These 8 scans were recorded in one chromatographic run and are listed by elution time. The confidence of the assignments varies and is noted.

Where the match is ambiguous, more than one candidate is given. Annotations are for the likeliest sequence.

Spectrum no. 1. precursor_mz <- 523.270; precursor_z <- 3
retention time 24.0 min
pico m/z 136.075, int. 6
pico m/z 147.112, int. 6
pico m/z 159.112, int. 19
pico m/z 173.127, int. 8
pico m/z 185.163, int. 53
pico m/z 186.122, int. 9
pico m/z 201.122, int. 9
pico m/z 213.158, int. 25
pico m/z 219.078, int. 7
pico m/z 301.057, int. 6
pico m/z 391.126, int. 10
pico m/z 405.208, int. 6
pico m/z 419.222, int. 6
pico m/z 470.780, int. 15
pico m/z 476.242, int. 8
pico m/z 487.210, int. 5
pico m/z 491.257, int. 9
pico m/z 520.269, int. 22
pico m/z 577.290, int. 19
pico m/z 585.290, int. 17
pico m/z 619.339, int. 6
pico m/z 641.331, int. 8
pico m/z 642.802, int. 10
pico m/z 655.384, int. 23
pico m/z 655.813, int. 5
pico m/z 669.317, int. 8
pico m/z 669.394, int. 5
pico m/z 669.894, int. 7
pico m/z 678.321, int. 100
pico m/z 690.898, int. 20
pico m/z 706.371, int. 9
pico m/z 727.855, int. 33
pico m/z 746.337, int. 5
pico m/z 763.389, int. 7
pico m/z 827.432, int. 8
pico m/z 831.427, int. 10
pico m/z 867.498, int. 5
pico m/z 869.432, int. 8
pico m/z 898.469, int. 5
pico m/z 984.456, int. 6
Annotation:
mz,ion
147.112,y1
419.222,y4
520.269,y5
619.339,y6
706.371,y7
869.432,y8
984.456,y9
585.290,y10++
642.802,y11++
678.321,y12++
727.855,y13++
213.158,b2
669.317,y12-H2O++
185.163,a2
173.127,int. VT-CO
201.122,int. VT
487.210,int. ADK(+57.02)D
136.075,Imm-Y
Best hit: IVADK(+57.02)DYSVTANSK
Confidence: likely
Observed mass: 1566.788 Da

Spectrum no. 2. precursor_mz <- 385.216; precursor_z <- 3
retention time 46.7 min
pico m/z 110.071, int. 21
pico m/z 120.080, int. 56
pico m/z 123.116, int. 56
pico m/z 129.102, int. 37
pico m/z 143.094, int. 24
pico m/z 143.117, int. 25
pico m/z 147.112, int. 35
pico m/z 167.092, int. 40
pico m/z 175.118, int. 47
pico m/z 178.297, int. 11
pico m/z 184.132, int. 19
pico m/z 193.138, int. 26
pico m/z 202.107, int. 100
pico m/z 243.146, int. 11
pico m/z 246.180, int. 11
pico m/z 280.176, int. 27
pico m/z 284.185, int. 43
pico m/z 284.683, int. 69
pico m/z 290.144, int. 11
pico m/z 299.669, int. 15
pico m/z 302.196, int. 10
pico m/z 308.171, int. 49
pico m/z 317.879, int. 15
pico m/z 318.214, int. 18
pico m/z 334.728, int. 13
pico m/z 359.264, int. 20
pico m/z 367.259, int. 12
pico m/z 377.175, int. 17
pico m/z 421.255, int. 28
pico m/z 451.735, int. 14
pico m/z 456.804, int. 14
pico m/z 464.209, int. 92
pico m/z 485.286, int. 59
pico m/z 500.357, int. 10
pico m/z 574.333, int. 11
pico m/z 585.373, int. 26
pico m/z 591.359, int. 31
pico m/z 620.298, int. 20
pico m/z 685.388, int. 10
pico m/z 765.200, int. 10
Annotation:
mz,ion
175.118,y1
290.144,y2
377.175,y3
464.209,y4
620.298,y6
308.171,b2
421.255,b3
591.359,b5
167.092,a1
280.176,a2
110.071,Imm-H
Best hit: (+57.02)-HLLIGVSSDR
Confidence: possible
Alternative assignments: H(+57.02)LLIGVSSDR - unlikely
Observed mass: 1152.626 Da

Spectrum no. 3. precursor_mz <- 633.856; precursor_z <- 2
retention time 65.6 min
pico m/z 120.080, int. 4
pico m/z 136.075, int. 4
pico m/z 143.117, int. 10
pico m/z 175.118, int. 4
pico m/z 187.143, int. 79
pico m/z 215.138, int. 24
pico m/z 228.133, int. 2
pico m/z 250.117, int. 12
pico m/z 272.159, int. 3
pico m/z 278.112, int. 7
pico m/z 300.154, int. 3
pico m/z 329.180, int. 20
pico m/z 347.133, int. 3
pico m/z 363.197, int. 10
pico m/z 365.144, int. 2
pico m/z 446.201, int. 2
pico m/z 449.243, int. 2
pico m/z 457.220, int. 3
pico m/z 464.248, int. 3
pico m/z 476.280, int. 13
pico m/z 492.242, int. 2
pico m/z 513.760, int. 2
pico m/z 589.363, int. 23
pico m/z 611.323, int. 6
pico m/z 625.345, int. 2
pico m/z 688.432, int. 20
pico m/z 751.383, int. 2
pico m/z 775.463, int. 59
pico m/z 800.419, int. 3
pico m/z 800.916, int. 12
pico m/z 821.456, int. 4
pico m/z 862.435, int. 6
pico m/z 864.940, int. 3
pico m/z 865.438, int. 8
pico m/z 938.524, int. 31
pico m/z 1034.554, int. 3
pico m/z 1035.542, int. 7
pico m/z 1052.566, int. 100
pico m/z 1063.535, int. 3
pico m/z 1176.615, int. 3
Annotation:
mz,ion
175.118,y1
363.197,y3
476.280,y4
589.363,y5
688.432,y6
775.463,y7
938.524,y8
1052.566,y9
215.138,b2
329.180,b3
492.242,b4
1034.554,y9-H2O
1035.542,y9-NH3
187.143,a2
464.248,a4
625.345,parent-NH3++
228.133,int. IN
250.117,int. NY-CO
278.112,int. NY
347.133,int. NYS-H2O
365.144,int. NYS
136.075,Imm-Y
Best hit: TINYSVILSTR
Confidence: confident
Molecular formula: C56H95N15O18
Monoisotopic mass: 1265.6980 Da
Source protein: Mammalian ependymin-related protein 1 (EPDR1, Q9UM22)
Species: Homo sapiens
Observed mass: 1265.697 Da
Termini: one end was not made by the enzyme
Order not shown by the fragments: T1-I2, S9-T10

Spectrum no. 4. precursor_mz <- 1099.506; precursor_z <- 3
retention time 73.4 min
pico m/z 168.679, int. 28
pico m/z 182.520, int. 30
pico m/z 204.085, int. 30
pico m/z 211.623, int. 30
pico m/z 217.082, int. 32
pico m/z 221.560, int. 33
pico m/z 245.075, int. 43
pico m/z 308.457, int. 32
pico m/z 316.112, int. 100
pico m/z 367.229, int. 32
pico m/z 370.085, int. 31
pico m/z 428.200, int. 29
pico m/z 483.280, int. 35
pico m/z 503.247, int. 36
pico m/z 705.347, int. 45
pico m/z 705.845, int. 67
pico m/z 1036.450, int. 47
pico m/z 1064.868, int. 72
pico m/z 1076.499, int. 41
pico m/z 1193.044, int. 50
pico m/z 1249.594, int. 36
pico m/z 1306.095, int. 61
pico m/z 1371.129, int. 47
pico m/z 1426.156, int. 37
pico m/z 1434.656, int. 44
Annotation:
mz,ion
1076.499,y9
1434.656,y12
1036.450,y17++
1306.095,y22++
245.075,b2
316.112,b3
217.082,a2
Best hit: DEALEQNIQALEENHQTQEQ(+0.98)ESLVQEDK
Confidence: unlikely
Alternative assignments: DEALEQNIQALEENHQTQEQESLVQ(+0.98)EDK - unlikely; DEALEQNIQALEEN(+0.98)HQTQEQESLVQEDK - unlikely
Observed mass: 3295.496 Da

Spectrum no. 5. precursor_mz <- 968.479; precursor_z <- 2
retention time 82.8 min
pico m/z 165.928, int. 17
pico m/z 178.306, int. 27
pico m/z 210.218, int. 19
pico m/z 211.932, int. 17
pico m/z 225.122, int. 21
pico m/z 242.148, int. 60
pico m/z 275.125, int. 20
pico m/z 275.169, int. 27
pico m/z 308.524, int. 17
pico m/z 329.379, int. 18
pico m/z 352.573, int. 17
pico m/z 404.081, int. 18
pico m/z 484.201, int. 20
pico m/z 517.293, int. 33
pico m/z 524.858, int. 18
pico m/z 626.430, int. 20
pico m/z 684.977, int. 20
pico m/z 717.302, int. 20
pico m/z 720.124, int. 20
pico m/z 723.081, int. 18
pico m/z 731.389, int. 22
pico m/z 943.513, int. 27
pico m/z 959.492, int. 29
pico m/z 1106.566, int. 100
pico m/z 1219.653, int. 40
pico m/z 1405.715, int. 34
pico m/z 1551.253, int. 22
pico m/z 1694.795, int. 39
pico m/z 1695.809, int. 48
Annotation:
mz,ion
517.293,y4
731.389,y6
959.492,y8
1106.566,y9
1219.653,y10
1405.715,y12
1694.795,y15
242.148,b2
717.302,b7
225.122,b2-NH3
1695.809,y15 M+1
Best hit: LQSSDGEIFEVDVE(+57.02)IAK
Confidence: unlikely
Alternative assignments: LQSSDGEIFEVDVEIAK(+57.02) - unlikely
Observed mass: 1934.943 Da

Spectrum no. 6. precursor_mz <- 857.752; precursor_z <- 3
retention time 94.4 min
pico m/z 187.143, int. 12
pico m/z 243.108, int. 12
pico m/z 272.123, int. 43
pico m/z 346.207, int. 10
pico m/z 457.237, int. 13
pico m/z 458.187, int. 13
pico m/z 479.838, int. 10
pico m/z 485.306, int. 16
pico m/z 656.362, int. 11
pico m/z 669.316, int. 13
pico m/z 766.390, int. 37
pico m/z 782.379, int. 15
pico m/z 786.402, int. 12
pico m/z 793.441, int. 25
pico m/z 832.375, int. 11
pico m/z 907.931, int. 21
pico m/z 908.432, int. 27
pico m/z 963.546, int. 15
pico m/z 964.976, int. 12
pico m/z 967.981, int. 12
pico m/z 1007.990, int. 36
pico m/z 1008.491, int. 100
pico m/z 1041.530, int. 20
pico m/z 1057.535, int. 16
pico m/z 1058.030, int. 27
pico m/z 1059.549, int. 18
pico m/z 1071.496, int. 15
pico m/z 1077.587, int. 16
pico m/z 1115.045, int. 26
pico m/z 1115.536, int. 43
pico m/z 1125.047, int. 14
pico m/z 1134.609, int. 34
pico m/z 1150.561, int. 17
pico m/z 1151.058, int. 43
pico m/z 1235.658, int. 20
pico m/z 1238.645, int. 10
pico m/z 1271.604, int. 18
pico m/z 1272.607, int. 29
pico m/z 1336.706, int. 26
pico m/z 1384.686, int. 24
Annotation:
mz,ion
1071.496,y9
1271.604,y11
1384.686,y12
907.931,y16++
1007.990,y18++
1057.535,y19++
1115.045,y20++
1150.561,y21++
272.123,b3
458.187,b5
908.432,y16++ M+1
1058.030,y19++ M+1
1151.058,y21++ M+1
Best hit: DGVADVSIEDSVISLSGDH(+57.02)C(+57.02)IIGR
Confidence: unlikely
Alternative assignments: DGVADVSIEDSVISLSGD(+57.02)HC(+57.02)IIGR - unlikely
Observed mass: 2570.234 Da

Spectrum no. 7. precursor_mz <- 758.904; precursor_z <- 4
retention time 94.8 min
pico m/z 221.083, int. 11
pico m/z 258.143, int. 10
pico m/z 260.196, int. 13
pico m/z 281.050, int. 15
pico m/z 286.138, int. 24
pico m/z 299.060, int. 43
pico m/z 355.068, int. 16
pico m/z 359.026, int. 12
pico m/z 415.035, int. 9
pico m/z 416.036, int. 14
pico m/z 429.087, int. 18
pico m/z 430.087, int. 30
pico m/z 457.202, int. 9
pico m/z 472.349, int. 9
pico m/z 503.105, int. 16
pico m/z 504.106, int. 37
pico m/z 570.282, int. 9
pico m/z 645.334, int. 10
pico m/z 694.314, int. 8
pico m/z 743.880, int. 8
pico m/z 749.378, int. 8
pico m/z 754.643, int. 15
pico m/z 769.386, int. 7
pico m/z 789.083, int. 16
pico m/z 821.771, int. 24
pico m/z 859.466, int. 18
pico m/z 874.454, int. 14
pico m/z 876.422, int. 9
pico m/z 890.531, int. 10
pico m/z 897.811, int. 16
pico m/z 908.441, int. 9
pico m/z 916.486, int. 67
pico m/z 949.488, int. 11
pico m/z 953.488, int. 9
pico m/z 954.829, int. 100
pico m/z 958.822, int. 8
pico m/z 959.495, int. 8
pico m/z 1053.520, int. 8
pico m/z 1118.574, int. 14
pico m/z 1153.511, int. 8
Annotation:
mz,ion
260.196,y2
472.349,y4
890.531,y8
769.386,y14++
874.454,y16++
821.771,y22+++
859.466,y23+++
916.486,y25+++
954.829,y26+++
286.138,b2
457.202,b4
570.282,b5
258.143,a2
754.643,parent-NH3++++
Best hit: (+57.02)-IDGNLVVRPYTPISSDDDKGFVDLVIK
Confidence: unlikely
Alternative assignments: ID(+57.02)GNLVVRPYTPISSDDDKGFVDLVIK - unlikely
Observed mass: 3031.587 Da

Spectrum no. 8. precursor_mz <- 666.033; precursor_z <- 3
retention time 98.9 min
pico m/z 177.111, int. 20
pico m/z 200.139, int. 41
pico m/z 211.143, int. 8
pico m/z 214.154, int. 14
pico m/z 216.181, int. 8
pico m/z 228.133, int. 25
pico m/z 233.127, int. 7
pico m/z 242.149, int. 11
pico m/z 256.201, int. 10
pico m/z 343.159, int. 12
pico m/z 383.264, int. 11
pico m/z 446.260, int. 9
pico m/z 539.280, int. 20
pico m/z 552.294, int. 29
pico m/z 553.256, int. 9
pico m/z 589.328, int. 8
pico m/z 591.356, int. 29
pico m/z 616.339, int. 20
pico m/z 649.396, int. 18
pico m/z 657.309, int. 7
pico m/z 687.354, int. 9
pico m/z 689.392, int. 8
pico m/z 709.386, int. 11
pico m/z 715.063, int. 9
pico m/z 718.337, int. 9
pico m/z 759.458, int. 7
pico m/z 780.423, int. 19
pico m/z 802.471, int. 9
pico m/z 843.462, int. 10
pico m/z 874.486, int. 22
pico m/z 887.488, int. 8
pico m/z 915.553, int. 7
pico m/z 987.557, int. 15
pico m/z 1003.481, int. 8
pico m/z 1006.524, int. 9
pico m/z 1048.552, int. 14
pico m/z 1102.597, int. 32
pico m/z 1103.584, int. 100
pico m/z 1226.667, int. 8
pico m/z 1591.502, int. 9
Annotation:
mz,ion
616.339,y5
843.462,y7
1006.524,y8
1103.584,y9
552.294,y9++
242.149,b2
709.386,b7
780.423,b8
214.154,a2
539.280,int. PLAEGA
Best hit: (+57.02)-IAPLAEGALPYNLAELQR
Confidence: unlikely
Observed mass: 1995.077 Da

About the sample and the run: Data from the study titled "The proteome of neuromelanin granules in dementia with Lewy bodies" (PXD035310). The biological source of the sample is Homo sapiens. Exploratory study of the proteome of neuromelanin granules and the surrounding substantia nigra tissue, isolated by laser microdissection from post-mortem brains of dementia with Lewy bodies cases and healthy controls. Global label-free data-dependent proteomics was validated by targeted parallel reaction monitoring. Proteolysis: trypsin. These are HCD spectra acquired on Orbitrap Fusion Lumos.